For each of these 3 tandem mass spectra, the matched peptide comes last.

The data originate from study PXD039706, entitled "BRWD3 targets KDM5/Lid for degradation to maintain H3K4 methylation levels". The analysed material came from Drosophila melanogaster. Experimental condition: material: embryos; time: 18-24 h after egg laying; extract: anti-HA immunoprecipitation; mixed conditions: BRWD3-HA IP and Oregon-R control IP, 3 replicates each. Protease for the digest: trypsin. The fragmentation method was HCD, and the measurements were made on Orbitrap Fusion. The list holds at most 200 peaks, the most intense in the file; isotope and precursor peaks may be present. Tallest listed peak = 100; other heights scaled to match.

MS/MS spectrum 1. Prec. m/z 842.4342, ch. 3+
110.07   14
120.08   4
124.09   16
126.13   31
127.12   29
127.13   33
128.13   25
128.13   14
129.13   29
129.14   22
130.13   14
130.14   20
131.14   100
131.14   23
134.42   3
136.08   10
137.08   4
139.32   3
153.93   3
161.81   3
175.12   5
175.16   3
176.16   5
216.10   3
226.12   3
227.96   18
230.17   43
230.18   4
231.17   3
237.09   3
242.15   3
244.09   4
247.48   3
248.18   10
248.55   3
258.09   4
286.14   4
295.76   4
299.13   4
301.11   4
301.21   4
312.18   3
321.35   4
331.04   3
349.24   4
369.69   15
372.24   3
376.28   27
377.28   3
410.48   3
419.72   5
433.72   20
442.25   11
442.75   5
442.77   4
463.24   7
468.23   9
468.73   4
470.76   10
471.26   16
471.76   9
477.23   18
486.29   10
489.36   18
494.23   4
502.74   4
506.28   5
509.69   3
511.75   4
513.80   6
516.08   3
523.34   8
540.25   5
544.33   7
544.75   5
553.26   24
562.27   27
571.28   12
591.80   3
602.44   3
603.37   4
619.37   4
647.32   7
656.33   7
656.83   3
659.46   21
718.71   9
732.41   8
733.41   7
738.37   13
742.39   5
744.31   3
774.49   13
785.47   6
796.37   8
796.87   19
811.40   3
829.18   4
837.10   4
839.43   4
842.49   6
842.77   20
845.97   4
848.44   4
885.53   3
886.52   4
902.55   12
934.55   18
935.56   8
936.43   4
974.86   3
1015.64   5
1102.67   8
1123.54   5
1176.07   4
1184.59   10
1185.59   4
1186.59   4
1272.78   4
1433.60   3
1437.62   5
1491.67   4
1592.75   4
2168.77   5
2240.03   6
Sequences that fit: {"[TMT6plex]-FELNDRPC[Carbamidomethyl]SQDPNSLFK[TMT6plex]": "highly likely, 90%"}
Peaks accounted for: y1 = 376.28 | y2 = 523.34 | y6 = 934.55 | y12(2+) = 839.43 | b2 = 506.28 | b3 = 619.37 | b5 = 848.44 | b11(2+) = 796.37 | b14-18(2+) = 936.43 | a1 = 349.24 | imm(F) = 120.08 | cleaved tag = 230.17 | reporter = 126.13 | reporter = 127.12 | reporter = 127.13 | reporter = 128.13 | reporter = 128.13 | reporter = 129.13 | reporter = 129.14 | reporter = 130.13 | reporter = 130.14 | reporter = 131.14 | reporter = 131.14 | cleaved tag 13C = 231.17 | y1 13C = 377.28 | y6 13C = 935.56

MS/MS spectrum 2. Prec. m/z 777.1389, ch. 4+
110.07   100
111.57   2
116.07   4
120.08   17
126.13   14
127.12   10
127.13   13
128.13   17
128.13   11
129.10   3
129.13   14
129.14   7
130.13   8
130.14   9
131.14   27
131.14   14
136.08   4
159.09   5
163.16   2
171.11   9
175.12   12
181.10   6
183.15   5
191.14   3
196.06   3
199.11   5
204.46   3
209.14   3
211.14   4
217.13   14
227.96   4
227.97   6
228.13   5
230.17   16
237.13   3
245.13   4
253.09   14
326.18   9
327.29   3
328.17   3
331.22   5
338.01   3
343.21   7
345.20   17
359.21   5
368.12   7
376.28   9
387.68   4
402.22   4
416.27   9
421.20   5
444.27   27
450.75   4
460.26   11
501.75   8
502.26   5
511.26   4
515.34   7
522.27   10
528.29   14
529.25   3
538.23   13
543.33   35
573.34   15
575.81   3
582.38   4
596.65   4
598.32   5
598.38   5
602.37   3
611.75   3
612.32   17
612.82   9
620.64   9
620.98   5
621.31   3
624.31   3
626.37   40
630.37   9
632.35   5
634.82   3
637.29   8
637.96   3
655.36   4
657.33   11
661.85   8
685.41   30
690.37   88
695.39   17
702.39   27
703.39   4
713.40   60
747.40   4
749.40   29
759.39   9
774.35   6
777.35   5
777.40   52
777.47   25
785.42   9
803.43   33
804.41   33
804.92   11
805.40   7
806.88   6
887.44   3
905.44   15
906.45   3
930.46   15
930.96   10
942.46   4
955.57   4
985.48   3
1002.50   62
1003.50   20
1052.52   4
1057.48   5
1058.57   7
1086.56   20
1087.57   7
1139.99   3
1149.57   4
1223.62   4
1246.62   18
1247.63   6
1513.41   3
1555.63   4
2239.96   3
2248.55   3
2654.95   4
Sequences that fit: {"[TMT6plex]-ETIETPWHVGIDHDPFPTFENAPAR": "almost certain, 99%"}
Peaks accounted for: y1 = 175.12 | y3 = 343.21 | y5 = 528.29 | y6 = 657.33 | y8 = 905.44 | y9 = 1002.50 | y9(2+) = 501.75 | y10 = 1149.57 | y11 = 1246.62 | b1 = 359.21 | b2 = 460.26 | b3 = 573.34 | b4 = 702.39 | b5 = 803.43 | b7 = 1086.56 | b8 = 1223.62 | b8(2+) = 612.32 | b9(2+) = 661.85 | b14(2+) = 930.46 | b14(3+) = 620.64 | b16(2+) = 1052.52 | y3-17 = 326.18 | y5-17 = 511.26 | y8-18 = 887.44 | b5-18 = 785.42 | a1 = 331.22 | a7 = 1058.57 | GI internal = 171.11 | TP-18 internal = 181.10 | TP internal = 199.11 | HV-28 internal = 209.14 | PF-28 internal = 217.13 | HV internal = 237.13 | PF internal = 245.13 | DH internal = 253.09 | DHD internal = 368.12 | PWH internal = 421.20 | PWHVGI internal = 690.37 | imm(H) = 110.07 | imm(F) = 120.08 | imm(W) = 159.09 | cleaved tag = 230.17 | reporter = 126.13 | reporter = 127.12 | reporter = 127.13 | reporter = 128.13 | reporter = 128.13 | reporter = 129.13 | reporter = 129.14 | reporter = 130.13 | reporter = 130.14 | reporter = 131.14 | reporter = 131.14 | y9(2+) 13C = 502.26 | b8(2+) 13C = 612.82 | b14(3+) 13C = 620.98 | b14(3+) 13C2 = 621.31 | b4 13C = 703.39 | y8 13C = 906.45 | b14(2+) 13C = 930.96 | y9 13C = 1003.50 | b7 13C = 1087.57 | y11 13C = 1247.63

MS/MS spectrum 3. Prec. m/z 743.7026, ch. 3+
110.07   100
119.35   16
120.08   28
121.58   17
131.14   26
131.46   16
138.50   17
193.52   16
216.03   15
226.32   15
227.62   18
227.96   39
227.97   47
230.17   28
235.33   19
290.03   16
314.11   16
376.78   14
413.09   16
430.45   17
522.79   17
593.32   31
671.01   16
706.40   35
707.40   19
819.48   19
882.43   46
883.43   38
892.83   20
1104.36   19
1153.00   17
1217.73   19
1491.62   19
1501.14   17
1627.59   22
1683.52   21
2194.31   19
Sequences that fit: {"[TMT6plex]-FESIIHEFDPWFNYR": "highly likely, 90%"}
Peaks accounted for: y6 = 882.43 | b3 = 593.32 | b4 = 706.40 | b5 = 819.48 | imm(H) = 110.07 | imm(F) = 120.08 | cleaved tag = 230.17 | reporter = 131.14 | b4 13C = 707.40 | y6 13C = 883.43